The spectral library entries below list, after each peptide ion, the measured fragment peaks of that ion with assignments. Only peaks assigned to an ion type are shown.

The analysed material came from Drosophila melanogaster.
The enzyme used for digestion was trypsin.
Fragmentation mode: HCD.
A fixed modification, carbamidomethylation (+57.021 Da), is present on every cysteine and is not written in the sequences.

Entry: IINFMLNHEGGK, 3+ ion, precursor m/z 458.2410
120.082	999 = immonium F
199.181	779 = a2
234.125	636 = internal NF-CO
754.388	530 = y7
885.429	506 = y8
129.103	363 = y1-H2O
641.304	269 = y6
262.120	215 = internal NF
110.072	211 = immonium H
147.113	187 = y1
104.054	168 = immonium M
227.177	154 = b2
228.136	150 = internal IN
393.160	136 = internal NFM
527.262	126 = y5
130.087	126 = y1-NH3
1032.499	116 = y9
186.124	115 = y2-H2O
261.157	97 = y3
375.205	89 = internal INF
516.751	88 = y9 2+
Posterior probability: 0.99

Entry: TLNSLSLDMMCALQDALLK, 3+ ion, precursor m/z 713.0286
104.054	999 = immonium M
187.145	951 = y3 2+
1031.560	897 = y9
147.113	788 = y1
871.530	785 = y8
800.493	727 = y7
187.072	649 = internal DA
687.408	607 = y6
159.077	590 = internal DA-CO
260.198	457 = y2
133.044	438 = immonium C(cam)
215.140	377 = b2
559.347	372 = y5
130.087	326 = y1-NH3
200.141	320 = internal LN-CO
844.447	308 = b8
228.135	301 = internal LN
129.103	267 = y1-H2O
444.320	248 = y4
373.283	244 = y3
1162.603	214 = y10
428.216	191 = internal ALQD
670.382	190 = y6-NH3
Posterior probability: 0.99

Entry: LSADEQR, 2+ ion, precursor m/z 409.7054
705.319	999 = y6
618.287	666 = y5
173.129	314 = a2
547.249	233 = y4
175.120	233 = y1
303.179	224 = y2
432.222	220 = y3
201.124	163 = b2
183.114	93 = b2-H2O
687.309	75 = y6-H2O
286.152	52 = y2-NH3
159.077	47 = internal SA
158.093	46 = y1-NH3
131.082	44 = internal SA-CO
254.151	40 = b3-H2O
Posterior probability: 0.99

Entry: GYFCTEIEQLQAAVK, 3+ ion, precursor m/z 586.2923
120.082	999 = immonium F
136.076	362 = immonium Y
193.098	323 = a2
129.103	218 = y1-H2O
629.398	159 = y6
147.113	150 = y1
130.087	136 = y1-NH3
388.256	115 = y4
886.502	105 = y8
101.072	102 = immonium Q
757.464	94 = y7
102.056	82 = immonium E
516.315	77 = y5
317.221	77 = y3
538.200	77 = internal FCTE
Posterior probability: 0.99